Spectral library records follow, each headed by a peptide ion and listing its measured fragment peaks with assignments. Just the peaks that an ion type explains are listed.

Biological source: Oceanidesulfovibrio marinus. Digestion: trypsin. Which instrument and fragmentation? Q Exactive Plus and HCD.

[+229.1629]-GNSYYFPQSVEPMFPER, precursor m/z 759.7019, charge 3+
<peaks>
120.081|99 = imm. F
136.076|61 = imm. Y
175.119|39 = y1
198.123|12 = internal PQ-CO
226.118|59 = internal PQ
230.170|25 = tag ion
295.139|34 = internal PQS-H2O
313.150|23 = internal PQS
384.187|15 = y3-NH3
388.690|9 = y6^2
401.212|29 = y3
488.267|15 = b3
541.262|8 = internal PQSVE
548.282|14 = y4
623.334|11 = a4
651.328|66 = b4
658.817|8 = y11^2
776.375|92 = y6
786.398|18 = a5
814.392|100 = b5
905.418|29 = y7
933.465|18 = a6
961.461|80 = b6
1004.488|14 = y8
1091.518|34 = y9
1316.628|21 = y11
</peaks>
Probability: 99%

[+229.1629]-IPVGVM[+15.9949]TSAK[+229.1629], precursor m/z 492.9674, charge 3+
<peaks>
157.097|6 = internal VG
159.076|5 = internal SA
221.095|6 = internal M[+15.9949]T-CO
230.170|28 = tag ion
231.079|12 = internal M[+15.9949]T-H2O
249.090|12 = internal M[+15.9949]T
315.259|11 = a1
343.253|60 = b1
376.275|62 = y1
382.711|15 = y5-H2O^2
447.312|71 = y2
511.380|5 = a3
516.334|9 = y3-H2O
534.344|59 = y3
539.374|19 = b3
596.396|100 = b4
635.391|56 = y4
667.469|16 = a5
695.464|71 = b5
718.429|8 = y5-CH4SO
842.501|5 = b6
</peaks>
Probability: 99%

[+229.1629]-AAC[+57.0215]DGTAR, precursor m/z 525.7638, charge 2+
<peaks>
112.087|6 = imm. R-NH3
158.092|16 = y1-NH3
175.119|49 = y1
229.129|12 = y2-NH3
230.170|21 = tag ion
273.212|5 = a1
301.207|15 = b1
372.244|9 = b2
404.225|100 = y4
501.240|4 = y5-H2O
516.759|10 = parent-H2O^2
519.252|5 = y5
532.275|7 = b3
647.302|63 = b4
679.283|5 = y6
704.322|8 = b5
750.318|10 = y7
787.359|4 = b6-H2O
805.372|15 = b6
848.411|4 = a7
876.410|9 = b7
</peaks>
Probability: 99%

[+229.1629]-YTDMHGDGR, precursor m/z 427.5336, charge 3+
<peaks>
104.053|24 = imm. M
110.072|86 = imm. H
136.076|5 = imm. Y
175.119|13 = y1
215.114|7 = y2-NH3
230.170|24 = tag ion
232.140|84 = y2
269.107|14 = internal MH
271.127|63 = y5^2
310.114|6 = internal HGD
336.648|17 = y6^2
365.238|26 = a1
404.189|62 = y4
476.271|6 = b2-H2O
494.283|5 = b2
541.248|29 = y5
609.308|100 = b3
740.349|14 = b4
</peaks>
Probability: 99%

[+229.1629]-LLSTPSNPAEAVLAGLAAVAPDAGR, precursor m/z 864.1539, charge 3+
<peaks>
169.097|16 = internal PA
212.103|19 = internal NP
298.139|88 = internal PAE
303.177|76 = y3
369.177|40 = internal PAEA
515.257|69 = y5
586.294|73 = y6
596.266|11 = internal PSNPAE
644.418|45 = b4
685.363|56 = y7
756.400|72 = y8
827.437|65 = y9
940.521|18 = y10
942.546|100 = b7
997.543|69 = y11
1068.580|33 = y12
1181.663|21 = y13
</peaks>
Probability: 99%

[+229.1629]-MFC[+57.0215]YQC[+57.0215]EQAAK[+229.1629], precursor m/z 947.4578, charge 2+
<peaks>
230.170|100 = tag ion
333.215|24 = a1
361.210|65 = b1
376.275|73 = y1
447.312|46 = y2
480.283|7 = a2
508.278|30 = b2
518.349|36 = y3
640.315|9 = a3
646.408|24 = y4
668.309|27 = b3
775.450|13 = y5
803.376|8 = a4
831.372|16 = b4
935.482|24 = y6
938.451|13 = parent-H2O^2
938.945|32 = parent-NH3^2
959.430|19 = b5
1063.540|14 = y7
1119.462|7 = b6
1226.601|15 = y8
1248.503|12 = b7
1376.563|14 = b8
1386.635|15 = y9
1447.604|13 = b9
1518.636|11 = b10
1533.701|18 = y10
</peaks>
Probability: 99%